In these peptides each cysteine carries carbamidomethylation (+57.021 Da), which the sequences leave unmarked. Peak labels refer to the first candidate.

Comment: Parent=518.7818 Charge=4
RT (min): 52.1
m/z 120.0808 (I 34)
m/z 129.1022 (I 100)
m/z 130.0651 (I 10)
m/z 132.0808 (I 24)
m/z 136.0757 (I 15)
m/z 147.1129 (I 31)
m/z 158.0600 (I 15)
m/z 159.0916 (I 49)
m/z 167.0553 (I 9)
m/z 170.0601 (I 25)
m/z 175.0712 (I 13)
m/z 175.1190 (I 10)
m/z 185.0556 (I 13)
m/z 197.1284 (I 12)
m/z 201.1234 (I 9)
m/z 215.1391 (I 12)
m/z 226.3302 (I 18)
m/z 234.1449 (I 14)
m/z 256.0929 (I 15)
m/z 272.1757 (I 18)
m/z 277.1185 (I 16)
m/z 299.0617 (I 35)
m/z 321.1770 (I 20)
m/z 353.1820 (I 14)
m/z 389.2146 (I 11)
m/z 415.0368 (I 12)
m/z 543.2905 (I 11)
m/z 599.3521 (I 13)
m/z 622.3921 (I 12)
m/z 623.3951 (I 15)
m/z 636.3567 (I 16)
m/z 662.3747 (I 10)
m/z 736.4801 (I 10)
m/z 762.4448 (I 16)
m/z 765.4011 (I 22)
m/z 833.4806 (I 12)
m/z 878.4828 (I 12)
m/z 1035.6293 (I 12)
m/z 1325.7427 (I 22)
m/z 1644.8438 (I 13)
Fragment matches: y1-H2O+ = 129.1022; y1+ = 147.1129; imm(W) = 159.0916; y2+ = 234.1449; a2+ = 272.1757; y3+ = 321.1770; b4+ = 543.2905; y6+ = 636.3567; y7+ = 765.4011; y8+ = 878.4828; y15+ = 1644.8438
Proposed sequence: WLKDGKELSHLETTISSK
Chance of being right: 90%
Could also be: none found
PTMs: none; Elemental formula: C92H150N24O30; Precursor error: +1.5 ppm; Matched intensity: 41%; Bonds covered: 8 of 17; Source protein: Tyrosine-protein phosphatase non-receptor type substrate 1 (Sirpa, P97710); Position in protein: 186-203; Taxon: Rattus norvegicus

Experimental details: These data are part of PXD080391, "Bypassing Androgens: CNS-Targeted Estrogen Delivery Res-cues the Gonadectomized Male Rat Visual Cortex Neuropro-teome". Organism of origin: Rattus norvegicus. Experimental condition: strain: Brown Norway; material: visual cortex; treatment: orchiectomy. The digest was prepared with trypsin. Instrument | Orbitrap Exploris 480.